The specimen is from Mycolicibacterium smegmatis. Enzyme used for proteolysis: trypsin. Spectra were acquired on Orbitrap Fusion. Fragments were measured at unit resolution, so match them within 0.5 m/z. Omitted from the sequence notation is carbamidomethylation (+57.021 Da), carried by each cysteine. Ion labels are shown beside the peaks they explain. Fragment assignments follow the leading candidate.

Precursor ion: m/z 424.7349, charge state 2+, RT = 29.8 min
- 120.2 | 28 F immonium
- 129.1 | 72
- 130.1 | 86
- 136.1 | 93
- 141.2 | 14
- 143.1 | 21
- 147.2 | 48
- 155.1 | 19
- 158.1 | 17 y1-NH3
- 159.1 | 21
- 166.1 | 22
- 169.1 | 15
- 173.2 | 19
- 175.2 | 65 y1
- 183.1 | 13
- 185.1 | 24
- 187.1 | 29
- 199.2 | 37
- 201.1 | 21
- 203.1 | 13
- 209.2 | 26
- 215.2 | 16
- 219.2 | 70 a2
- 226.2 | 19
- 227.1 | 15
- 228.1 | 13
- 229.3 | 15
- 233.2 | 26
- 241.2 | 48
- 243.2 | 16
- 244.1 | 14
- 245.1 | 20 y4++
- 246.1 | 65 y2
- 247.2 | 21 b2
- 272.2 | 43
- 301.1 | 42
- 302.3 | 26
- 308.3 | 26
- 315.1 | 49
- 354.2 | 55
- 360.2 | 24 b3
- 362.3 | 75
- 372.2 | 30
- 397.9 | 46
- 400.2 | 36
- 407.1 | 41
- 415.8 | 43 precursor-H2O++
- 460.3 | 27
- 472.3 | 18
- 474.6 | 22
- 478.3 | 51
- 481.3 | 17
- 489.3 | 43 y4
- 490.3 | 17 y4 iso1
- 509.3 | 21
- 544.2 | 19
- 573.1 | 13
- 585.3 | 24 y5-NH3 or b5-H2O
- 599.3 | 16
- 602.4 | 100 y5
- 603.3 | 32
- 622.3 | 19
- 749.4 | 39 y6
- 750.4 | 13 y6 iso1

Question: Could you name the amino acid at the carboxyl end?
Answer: R, that is, arginine.

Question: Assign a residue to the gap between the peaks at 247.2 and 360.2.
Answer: Peak-to-peak difference 113.0; matches leucine or isoleucine (L/I), residue mass 113.1.

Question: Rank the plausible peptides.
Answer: VFINEAR
Estimated probability: 99%

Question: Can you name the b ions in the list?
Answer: b2 and b3.